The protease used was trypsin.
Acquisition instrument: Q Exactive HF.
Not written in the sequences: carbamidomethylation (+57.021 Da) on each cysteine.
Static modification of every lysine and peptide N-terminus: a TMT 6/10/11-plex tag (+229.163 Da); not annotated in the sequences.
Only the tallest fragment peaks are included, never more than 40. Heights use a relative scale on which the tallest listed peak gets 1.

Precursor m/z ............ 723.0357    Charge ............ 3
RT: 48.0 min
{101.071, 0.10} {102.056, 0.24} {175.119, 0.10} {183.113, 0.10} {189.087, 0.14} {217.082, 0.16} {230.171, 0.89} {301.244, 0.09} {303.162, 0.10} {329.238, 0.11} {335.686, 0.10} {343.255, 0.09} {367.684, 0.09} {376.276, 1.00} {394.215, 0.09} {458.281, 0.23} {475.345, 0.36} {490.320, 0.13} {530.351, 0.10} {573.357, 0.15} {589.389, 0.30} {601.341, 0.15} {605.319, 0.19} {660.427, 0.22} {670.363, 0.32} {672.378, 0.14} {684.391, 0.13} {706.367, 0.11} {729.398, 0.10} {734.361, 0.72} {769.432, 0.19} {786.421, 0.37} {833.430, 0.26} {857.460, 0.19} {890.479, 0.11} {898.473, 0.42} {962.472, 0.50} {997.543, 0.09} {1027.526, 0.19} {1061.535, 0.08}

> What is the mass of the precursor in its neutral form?
In daltons, 2166.085, from (m/z − 1.00728) × 3.

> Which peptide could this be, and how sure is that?
VEM(ox)EVEVSEDDANVK [firm, 99%]

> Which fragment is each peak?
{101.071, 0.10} [none] {102.056, 0.24} [imm. E] {175.119, 0.10} [none] {183.113, 0.10} [none] {189.087, 0.14} [int(SE-CO)] {217.082, 0.16} [int(SE)] {230.171, 0.89} [whole tag] {301.244, 0.09} [a1] {303.162, 0.10} [none] {329.238, 0.11} [b1] {335.686, 0.10} [none] {343.255, 0.09} [none] {367.684, 0.09} [none] {376.276, 1.00} [y1] {394.215, 0.09} [none] {458.281, 0.23} [b2] {475.345, 0.36} [y2] {490.320, 0.13} [none] {530.351, 0.10} [none] {573.357, 0.15} [none] {589.389, 0.30} [y3] {601.341, 0.15} [none] {605.319, 0.19} [b3] {660.427, 0.22} [y4] {670.363, 0.32} [b4-CH4SO] {672.378, 0.14} [none] {684.391, 0.13} [none] {706.367, 0.11} [a4] {729.398, 0.10} [none] {734.361, 0.72} [b4] {769.432, 0.19} [b5-CH4SO] {786.421, 0.37} [none] {833.430, 0.26} [b5] {857.460, 0.19} [none] {890.479, 0.11} [y6] {898.473, 0.42} [b6-CH4SO] {962.472, 0.50} [b6] {997.543, 0.09} [b7-CH4SO] {1027.526, 0.19} [none] {1061.535, 0.08} [b7]